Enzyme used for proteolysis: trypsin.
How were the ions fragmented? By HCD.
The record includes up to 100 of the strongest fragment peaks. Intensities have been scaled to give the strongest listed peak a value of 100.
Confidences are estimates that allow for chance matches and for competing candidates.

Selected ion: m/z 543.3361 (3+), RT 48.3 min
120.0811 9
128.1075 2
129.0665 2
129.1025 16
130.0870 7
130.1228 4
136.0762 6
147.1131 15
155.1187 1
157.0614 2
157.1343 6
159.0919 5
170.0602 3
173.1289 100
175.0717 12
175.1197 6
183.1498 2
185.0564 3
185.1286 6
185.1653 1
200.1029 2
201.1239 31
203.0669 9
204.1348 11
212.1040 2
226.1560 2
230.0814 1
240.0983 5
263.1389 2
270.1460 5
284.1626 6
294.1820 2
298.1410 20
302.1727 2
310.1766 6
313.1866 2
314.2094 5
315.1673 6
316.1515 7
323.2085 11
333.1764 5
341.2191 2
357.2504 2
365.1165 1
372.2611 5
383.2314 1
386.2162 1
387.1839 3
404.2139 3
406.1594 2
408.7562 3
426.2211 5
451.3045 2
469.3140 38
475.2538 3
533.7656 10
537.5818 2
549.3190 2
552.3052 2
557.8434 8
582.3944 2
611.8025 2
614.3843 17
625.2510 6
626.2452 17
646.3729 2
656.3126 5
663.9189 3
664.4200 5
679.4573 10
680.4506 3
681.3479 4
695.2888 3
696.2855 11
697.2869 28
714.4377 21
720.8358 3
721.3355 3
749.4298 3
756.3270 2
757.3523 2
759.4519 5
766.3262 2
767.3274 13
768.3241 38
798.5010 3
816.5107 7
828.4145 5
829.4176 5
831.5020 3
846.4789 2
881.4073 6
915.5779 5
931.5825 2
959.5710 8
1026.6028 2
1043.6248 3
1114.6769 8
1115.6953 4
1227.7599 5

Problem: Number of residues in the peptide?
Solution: 15 amino acid residues.

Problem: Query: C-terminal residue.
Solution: That is lysine (K).

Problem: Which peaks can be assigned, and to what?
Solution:
mz,ion
147.1131,y1+ +K
372.2611,y3+ +PK
469.3140,y4+ +P
582.3944,y5+ +I
679.4573,y6+ +P
816.5107,y7+ +H
408.7562,y7++
915.5779,y8+ +V
1114.6769,y10+ +AQ
557.8434,y10++
1227.7599,y11+ +L
614.3843,y11++
663.9189,y12++ +V
714.4377,y13++ +T
201.1239,b2+ +TV
302.1727,b3+ +T
129.1025,y1-H2O+
130.0870,y1-NH3+
451.3045,y4-H2O+
1026.6028,y9-NH3+
284.1626,b3-H2O+
383.2314,b4-H2O+
173.1289,a2+
157.1343,int LA-CO
185.1286,int LA
200.1029,int AQ
226.1560,int PK
313.1866,int LAQ
314.2094,int TVL
323.2085,int PPK

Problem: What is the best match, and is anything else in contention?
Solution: TVTVLAQVHPIPPKK 99%